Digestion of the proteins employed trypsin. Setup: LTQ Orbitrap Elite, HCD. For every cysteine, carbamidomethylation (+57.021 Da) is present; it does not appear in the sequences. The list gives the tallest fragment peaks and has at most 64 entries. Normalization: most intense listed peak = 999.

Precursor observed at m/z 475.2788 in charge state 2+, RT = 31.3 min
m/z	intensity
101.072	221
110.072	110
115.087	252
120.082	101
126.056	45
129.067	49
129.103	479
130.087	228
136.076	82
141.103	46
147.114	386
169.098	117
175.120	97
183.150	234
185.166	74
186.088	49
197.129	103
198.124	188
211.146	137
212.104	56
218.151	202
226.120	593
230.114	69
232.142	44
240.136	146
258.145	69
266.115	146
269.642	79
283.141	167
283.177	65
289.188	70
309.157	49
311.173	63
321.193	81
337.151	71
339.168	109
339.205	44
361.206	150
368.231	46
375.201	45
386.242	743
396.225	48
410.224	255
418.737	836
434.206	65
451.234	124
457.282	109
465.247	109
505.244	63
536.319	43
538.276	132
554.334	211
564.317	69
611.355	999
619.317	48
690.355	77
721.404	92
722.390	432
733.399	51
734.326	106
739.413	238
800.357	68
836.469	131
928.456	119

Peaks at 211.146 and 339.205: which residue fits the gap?
Observed difference: 128.059. Matching residue: glutamine (Q). Residue mass: 128.059.

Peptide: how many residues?
10 amino acid residues.

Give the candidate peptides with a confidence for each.
1. LPQGPAPAAK	very strong

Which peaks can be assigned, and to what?
147.114 y1, 218.151 y2, 289.188 y3, 386.242 y4, 457.282 y5, 554.334 y6, 611.355 y7, 739.413 y8, 836.469 y9, 418.737 y9++, 211.146 b2, 339.205 b3, 396.225 b4, 564.317 b6, 129.103 y1-H2O, 130.087 y1-NH3, 368.231 y4-H2O, 722.390 y8-NH3, 410.224 y9-NH3++, 321.193 b3-H2O, 183.150 a2, 536.319 a6, 141.103 internal-PA-CO, 169.098 internal-PA, 186.088 internal-QG, 198.124 internal-PQ-CO, 226.120 internal-PQ, 240.136 internal-APA, 283.141 internal-PQG, 311.173 internal-APAA, 451.234 internal-PQGPA, 101.072 imm Q